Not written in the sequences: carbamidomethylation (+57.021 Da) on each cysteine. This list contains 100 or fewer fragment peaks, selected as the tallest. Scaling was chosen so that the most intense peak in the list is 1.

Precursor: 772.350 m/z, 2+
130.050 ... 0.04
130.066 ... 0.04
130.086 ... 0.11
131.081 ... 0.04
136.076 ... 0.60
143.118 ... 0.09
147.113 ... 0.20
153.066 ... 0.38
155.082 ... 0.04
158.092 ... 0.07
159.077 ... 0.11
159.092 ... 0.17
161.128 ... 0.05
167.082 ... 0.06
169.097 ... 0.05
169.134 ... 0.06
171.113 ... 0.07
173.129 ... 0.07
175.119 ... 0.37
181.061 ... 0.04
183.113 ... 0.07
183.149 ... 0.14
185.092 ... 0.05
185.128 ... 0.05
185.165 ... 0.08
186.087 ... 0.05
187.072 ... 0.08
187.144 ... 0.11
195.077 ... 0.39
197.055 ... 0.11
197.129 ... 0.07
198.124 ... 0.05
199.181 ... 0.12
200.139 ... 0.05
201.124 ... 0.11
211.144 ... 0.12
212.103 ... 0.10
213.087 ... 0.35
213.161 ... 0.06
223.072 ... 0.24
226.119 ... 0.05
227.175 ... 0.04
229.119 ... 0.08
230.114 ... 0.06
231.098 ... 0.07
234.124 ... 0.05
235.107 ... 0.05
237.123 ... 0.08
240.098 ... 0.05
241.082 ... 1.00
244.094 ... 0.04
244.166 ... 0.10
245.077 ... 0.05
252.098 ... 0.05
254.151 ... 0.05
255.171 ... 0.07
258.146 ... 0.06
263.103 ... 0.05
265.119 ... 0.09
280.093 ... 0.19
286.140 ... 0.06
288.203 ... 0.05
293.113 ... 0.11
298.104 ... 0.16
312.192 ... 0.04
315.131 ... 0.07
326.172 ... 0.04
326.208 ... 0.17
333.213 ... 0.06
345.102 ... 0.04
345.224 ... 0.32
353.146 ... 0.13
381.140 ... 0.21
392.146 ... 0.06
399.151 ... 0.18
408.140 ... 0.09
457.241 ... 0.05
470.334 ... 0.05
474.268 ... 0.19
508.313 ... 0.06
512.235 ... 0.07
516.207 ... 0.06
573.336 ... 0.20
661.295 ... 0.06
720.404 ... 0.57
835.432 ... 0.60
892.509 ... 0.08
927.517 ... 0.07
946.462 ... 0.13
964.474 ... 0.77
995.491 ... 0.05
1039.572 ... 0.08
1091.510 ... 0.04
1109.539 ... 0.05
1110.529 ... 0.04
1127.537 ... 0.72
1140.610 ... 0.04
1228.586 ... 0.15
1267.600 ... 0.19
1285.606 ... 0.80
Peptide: (+42.01)-DTGTYEDFVEGLR [99%]
Modifications: acetylation on the N-terminus
Elemental formula: C67H98N16O26
Calculated mass: 1542.6838 Da
Protein: Myosin light chain 3 (MYL3, P08590)
Marked peaks: 241.082 = b2-H2O; 1285.606 = y11; 964.474 = y8; 1127.537 = y9; 835.432 = y7; 136.076 = imm. Y; 720.404 = y6; 175.119 = y1; 345.224 = y3; 573.336 = y5; 474.268 = y4; 1267.600 = y11-H2O; 399.151 = b4-H2O; 298.104 = b3-H2O; 1228.586 = y10; 946.462 = y8-H2O; 201.124 = int. VE-CO; 293.113 = int. YE; 159.077 = int. TG; 143.118 = int. GL-CO; 408.140 = int. YED; 265.119 = int. TY; 187.072 = int. EG; 229.119 = int. VE; 237.123 = int. TY-CO; 231.098 = a2; 158.092 = y1-NH3; 171.113 = int. GL; 392.146 = int. EDF; 286.140 = int. VEG; 245.077 = int. ED; 288.203 = y2; 235.107 = int. DF-CO; 263.103 = int. DF; 457.241 = y4-NH3; 131.081 = int. TG-CO; 130.050 = a1

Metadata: Origin (species): Homo sapiens. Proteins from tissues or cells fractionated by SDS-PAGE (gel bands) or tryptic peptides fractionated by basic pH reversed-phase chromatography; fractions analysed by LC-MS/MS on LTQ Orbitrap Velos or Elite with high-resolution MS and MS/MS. Experimental condition: clinical group: histologically normal; time: fetal; material: heart; extract: SDS-PAGE gel protein fractionation; method: gel fractionation, LTQ Orbitrap Velos; fraction: 20. Digestion protease: trypsin. Acquired with HCD fragmentation.